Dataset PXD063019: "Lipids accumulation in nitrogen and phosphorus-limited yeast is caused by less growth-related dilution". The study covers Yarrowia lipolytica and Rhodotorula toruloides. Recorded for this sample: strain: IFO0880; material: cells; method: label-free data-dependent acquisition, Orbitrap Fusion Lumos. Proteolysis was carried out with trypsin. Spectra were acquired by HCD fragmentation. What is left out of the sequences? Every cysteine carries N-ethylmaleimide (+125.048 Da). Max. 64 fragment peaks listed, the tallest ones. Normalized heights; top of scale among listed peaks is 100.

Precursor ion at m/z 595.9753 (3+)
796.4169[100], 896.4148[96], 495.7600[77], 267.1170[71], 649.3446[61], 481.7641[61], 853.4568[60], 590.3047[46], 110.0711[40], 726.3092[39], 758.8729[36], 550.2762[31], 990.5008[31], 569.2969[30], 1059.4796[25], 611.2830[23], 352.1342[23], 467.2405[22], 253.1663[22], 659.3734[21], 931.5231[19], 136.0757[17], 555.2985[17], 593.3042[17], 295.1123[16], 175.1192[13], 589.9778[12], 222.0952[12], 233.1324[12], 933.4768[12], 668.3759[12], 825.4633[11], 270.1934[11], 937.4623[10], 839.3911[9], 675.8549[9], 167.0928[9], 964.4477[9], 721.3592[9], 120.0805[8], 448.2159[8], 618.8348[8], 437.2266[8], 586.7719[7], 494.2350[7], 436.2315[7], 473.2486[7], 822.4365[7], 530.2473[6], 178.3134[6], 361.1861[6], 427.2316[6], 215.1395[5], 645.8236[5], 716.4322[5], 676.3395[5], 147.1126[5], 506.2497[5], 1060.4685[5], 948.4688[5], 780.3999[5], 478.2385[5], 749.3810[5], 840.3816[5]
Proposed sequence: LRPETAQGHFVNFNR
Confidence: 0.99
Not ruled out: -
Chemical formula: C79H120N26O22
Precursor error: -1.7 ppm
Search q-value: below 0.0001
Precursor neutral mass: 1784.904 Da
Residues whose order the peaks leave open: L1-R2, P3-E4, T5-A6, Q7-G8
Fragment annotation: 175.1192 y1, 436.2315 y3, 550.2762 y4, 649.3446 y5, 933.4768 y7, 467.2405 y7++, 645.8236 y11++, 758.8729 y13++, 506.2497 y13+++, 270.1934 b2, 668.3759 b6, 853.4568 b8, 427.2316 b8++, 495.7600 b9++, 569.2969 b10++, 618.8348 b11++, 675.8549 b12++, 749.3810 b13++, 253.1663 b2-NH3, 825.4633 a8, 589.9778 p-H2O+++, 590.3047 p-NH3+++, 361.1861 internal FVN, 110.0711 imm(H), 120.0805 imm(F)